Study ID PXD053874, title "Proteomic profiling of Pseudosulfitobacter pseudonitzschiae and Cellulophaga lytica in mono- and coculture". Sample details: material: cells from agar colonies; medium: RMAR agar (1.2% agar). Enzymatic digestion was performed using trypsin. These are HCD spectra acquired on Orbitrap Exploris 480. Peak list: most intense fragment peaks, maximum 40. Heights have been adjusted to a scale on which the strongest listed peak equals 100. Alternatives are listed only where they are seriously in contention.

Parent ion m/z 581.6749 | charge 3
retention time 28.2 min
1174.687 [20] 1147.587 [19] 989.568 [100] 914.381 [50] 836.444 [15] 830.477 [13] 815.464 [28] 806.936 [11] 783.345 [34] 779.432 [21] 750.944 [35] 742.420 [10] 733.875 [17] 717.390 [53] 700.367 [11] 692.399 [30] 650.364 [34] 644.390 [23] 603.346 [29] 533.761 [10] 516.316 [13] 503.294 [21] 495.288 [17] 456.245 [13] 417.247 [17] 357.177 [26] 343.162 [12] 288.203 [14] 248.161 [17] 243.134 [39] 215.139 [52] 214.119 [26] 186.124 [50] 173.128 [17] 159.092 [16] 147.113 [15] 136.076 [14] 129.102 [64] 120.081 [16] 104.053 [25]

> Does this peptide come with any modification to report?
None to report.

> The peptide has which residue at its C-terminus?
K = lysine.

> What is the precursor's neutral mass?
The m/z less the proton mass (1.00728), all multiplied by 3, is 1742.003 Da.

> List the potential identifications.
IENVIGKPLSPYAITK
Assignment confidence: 99%
Other contenders: none

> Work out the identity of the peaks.
989.568 y_9, 129.102 y_1-H2O, 215.139 a_2, 186.124 int. GK, 243.134 b_2, 750.944 y_14++, 692.399 y_6, 815.464 y_15++, 214.119 int. NV, 357.177 b_3, 644.390 y_12++, 779.432 y_7, 1174.687 y_11, 417.247 b_8-H2O++, 248.161 y_2, 495.288 y_9++, 147.113 y_1, 136.076 immonium Y, 456.245 b_4, 343.162 int. ENV

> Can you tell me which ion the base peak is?
For m/z 989.568, the assignment is y_9: the last 9 residues (PLSPYAITK), charge 1+.

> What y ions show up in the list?
y1, y2, y6, y7, y9, y11, y12, y14 and y15.

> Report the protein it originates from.
UDP-glucose 4-epimerase (Celly_2640, F0R9W2, Cellulophaga lytica), residues 144 to 159.

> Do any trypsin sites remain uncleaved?
None present.